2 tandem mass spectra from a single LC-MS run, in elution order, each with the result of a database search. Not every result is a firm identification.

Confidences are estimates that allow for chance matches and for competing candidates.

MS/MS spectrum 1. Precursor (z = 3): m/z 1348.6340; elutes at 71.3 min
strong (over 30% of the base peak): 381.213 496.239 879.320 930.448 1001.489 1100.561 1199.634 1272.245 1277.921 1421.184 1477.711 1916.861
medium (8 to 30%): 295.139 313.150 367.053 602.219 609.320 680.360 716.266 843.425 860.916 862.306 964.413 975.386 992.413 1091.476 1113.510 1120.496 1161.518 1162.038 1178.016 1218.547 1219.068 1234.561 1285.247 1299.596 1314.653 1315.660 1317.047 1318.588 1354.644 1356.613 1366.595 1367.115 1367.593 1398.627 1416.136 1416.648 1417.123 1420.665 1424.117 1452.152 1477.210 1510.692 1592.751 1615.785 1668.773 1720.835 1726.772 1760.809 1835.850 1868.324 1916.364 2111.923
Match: VIPSQC[+57.0215]ENYIKNYIN[-17.0265]GGQFDKDYDVVASYAIDYAK - 50%; VIPSQC[+57.0215]ENYIKNYINGGQ[-17.0265]FDKDYDVVASYAIDYAK - 15%; none of these - 35%
The doubt is over which residue is modified.
Measured neutral mass: 4042.880 Da
Assignments (top candidate):
- 295.139: int PSQ-H2O
- 313.150: int PSQ
- 381.213: y(3)
- 496.239: y(4)
- 602.219: int PSQC[+57.0215]E
- 609.320: y(5)
- 680.360: y(6)
- 716.266: int PSQC[+57.0215]EN
- 843.425: y(7)
- 860.916: y(15)++
- 930.448: y(8)
- 1001.489: y(9)
- 1091.476: b(9)
- 1100.561: y(10)
- 1161.518: y(21)++
- 1199.634: y(11)
- 1277.921: y(33)+++
- 1299.596: y(23)++
- 1314.653: y(12)
- 1315.660: y(12) iso1
- 1356.613: y(24)++
- 1420.665: y(25)++
- 1477.210: y(26)++
- 1477.711: y(13)
- 1592.751: y(14)
- 1615.785: y(28)++
- 1720.835: y(15)
- 1835.850: y(16)
- 1916.364: y(33)++
- 1916.861: b(17)-NH3

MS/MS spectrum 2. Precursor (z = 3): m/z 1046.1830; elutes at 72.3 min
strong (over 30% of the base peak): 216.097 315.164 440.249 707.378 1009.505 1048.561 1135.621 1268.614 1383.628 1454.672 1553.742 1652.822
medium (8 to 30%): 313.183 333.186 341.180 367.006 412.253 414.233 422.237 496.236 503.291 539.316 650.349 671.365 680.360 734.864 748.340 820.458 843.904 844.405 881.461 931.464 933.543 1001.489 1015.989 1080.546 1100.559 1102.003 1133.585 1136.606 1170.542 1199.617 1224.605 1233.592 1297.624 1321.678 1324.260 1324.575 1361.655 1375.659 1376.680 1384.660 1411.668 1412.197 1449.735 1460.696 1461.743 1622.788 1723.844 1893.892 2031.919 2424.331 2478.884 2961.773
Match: SQVVKEGYTIHGNTGDQWSDLLGFAVASR selected as M+1 - 90%
Matched intensity: 43% | Measured neutral mass: 3135.527 Da (M+1 peak)
Assignments:
- 216.097: b(2)
- 315.164: b(3)
- 333.186: y(3)
- 414.233: b(4)
- 503.291: y(5)
- 650.349: y(6)
- 671.365: b(6)
- 707.378: y(7)
- 820.458: y(8)
- 843.904: b(16)++
- 844.405: b(16)++ iso1
- 933.543: y(9)
- 1015.989: y(19)++
- 1048.561: y(10)
- 1102.003: b(20)++
- 1135.621: y(11)
- 1297.624: y(24)++
- 1321.678: y(12)
- 1361.655: y(25)++
- 1449.735: y(13)
- 1553.742: b(15)-H2O
- 1893.892: y(18)

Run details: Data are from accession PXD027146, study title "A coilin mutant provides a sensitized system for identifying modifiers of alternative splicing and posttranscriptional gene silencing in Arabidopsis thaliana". The sample material stems from Arabidopsis thaliana. Experimental condition: strain: Col-0; material: seedlings; time: 2 weeks old. Protein digestion was performed with trypsin. The instrument in this experiment was Q Exactive; ions were fragmented by HCD.